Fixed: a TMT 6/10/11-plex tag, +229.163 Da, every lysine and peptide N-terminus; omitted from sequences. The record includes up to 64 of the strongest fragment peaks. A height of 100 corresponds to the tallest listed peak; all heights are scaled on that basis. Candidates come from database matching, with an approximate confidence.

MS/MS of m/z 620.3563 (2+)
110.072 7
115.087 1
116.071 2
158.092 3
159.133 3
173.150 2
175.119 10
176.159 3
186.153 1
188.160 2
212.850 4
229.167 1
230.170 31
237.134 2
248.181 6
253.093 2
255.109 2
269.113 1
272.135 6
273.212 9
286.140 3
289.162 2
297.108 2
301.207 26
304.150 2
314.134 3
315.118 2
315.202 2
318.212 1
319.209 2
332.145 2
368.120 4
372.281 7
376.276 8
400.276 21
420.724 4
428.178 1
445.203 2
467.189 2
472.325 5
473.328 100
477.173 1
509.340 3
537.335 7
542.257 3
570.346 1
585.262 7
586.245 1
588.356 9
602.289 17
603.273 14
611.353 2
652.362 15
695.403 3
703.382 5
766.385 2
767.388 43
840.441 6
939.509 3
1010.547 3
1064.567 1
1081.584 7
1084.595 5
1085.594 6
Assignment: AVHDDPK - almost certain, 99%
Modified residues: only the fixed ones
Intensity explained: 68%
Backbone bonds with an ion: 6 of 6
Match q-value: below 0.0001
From protein: Nebulin (NEB, F6U1P4)
Residues: 3535-3541
Protein's organism: Equus caballus
Observed mass: 1238.698 Da
Order not fixed by the main ion series: none
Annotated peaks:
110.072 7 imm H
115.087 1 none
116.071 2 none
158.092 3 none
159.133 3 none
173.150 2 none
175.119 10 none
176.159 3 none
186.153 1 none
188.160 2 none
212.850 4 none
229.167 1 none
230.170 31 whole tag
237.134 2 VH internal
248.181 6 none
253.093 2 HD internal
255.109 2 none
269.113 1 none
272.135 6 none
273.212 9 a1
286.140 3 none
289.162 2 none
297.108 2 none
301.207 26 b1
304.150 2 none
314.134 3 none
315.118 2 none
315.202 2 none
318.212 1 none
319.209 2 none
332.145 2 none
368.120 4 HDD internal
372.281 7 a2
376.276 8 y1
400.276 21 b2
420.724 4 y5 2+
428.178 1 none
445.203 2 none
467.189 2 VHDD internal
472.325 5 none
473.328 100 y2
477.173 1 none
509.340 3 a3
537.335 7 b3
542.257 3 none
570.346 1 y3-H2O
585.262 7 none
586.245 1 none
588.356 9 y3
602.289 17 none
603.273 14 none
611.353 2 parent-H2O 2+
652.362 15 b4
695.403 3 none
703.382 5 y4
766.385 2 none
767.388 43 b5
840.441 6 y5
939.509 3 y6
1010.547 3 none
1064.567 1 none
1081.584 7 none
1084.595 5 none
1085.594 6 none

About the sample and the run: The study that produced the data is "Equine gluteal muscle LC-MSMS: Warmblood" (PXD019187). The sample analysed here came from Equus caballus. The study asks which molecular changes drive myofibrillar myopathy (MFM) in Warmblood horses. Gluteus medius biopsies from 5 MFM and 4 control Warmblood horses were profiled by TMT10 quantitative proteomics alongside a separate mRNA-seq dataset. Experimental condition: strain: Warmblood; material: gluteus medius muscle; mixed groups: myofibrillar myopathy and control horses in one TMT10 set; extract: RIPA buffer protein extract, tryptic peptides. Enzyme used for proteolysis: trypsin. The mass spectrometer was Q Exactive HF.